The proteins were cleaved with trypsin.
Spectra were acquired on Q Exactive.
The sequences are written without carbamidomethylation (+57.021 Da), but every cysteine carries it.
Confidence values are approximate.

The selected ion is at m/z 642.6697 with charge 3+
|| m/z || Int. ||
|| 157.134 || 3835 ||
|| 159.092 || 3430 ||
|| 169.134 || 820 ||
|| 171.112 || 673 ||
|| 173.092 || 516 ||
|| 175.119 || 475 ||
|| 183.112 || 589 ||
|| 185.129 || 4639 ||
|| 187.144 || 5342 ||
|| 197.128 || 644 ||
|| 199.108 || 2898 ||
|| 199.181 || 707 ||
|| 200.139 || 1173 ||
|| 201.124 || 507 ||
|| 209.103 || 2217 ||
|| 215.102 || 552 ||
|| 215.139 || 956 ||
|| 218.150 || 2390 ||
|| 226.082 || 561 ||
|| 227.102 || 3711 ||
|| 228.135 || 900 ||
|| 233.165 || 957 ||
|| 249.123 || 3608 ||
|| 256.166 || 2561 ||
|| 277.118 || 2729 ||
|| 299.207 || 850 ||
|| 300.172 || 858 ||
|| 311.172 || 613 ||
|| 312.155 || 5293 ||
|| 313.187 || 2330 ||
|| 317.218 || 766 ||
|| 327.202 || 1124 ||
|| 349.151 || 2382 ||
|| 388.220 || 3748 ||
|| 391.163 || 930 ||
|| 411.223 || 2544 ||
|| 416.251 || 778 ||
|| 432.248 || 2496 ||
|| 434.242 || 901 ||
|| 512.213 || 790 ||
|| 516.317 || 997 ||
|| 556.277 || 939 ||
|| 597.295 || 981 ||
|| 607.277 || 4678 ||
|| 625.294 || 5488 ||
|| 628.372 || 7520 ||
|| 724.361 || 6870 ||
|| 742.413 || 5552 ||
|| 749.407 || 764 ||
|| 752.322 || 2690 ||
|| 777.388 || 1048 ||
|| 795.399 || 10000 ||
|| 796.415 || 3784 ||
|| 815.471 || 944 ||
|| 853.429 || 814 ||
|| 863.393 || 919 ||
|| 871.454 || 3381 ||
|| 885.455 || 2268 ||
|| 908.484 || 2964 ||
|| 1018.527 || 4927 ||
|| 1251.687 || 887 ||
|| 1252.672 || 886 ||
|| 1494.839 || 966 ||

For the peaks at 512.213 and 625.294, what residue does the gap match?
Measured gap 113.081 versus residue mass 113.084: a match to leucine or isoleucine (L/I).

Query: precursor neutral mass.
1924.987 Da, found by subtracting 1.00728 from the m/z and multiplying the difference by 3.

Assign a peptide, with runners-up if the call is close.
AHSESIVAIFENPVDVAK
Confidence: high, 99%

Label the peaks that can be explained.
m/z 218.150: y_2
m/z 317.218: y_3
m/z 432.248: y_4
m/z 628.372: y_6
m/z 742.413: y_7
m/z 871.454: y_8
m/z 1018.527: y_9
m/z 209.103: b_2
m/z 512.213: b_5
m/z 625.294: b_6
m/z 724.361: b_7
m/z 795.399: b_8
m/z 908.484: b_9
m/z 200.139: y_2-H2O
m/z 201.124: y_2-NH3
m/z 299.207: y_3-H2O
m/z 607.277: b_6-H2O
m/z 777.388: b_8-H2O
m/z 597.295: a_6
m/z 169.134: internal PV-CO
m/z 171.112: internal VA
m/z 197.128: internal PV
m/z 215.102: internal VD
m/z 249.123: internal FE-CO
m/z 277.118: internal FE
m/z 311.172: internal NPV
m/z 312.155: internal PVD
m/z 391.163: internal FEN
m/z 411.223: internal PVDV
Apparently also in the isolation window: IAAAILGGVDNIWIKPGSK (3+, m/z 641.71): b_2 185.129, b_3 256.166, b_4 327.202, y_4 388.220, y_5 516.317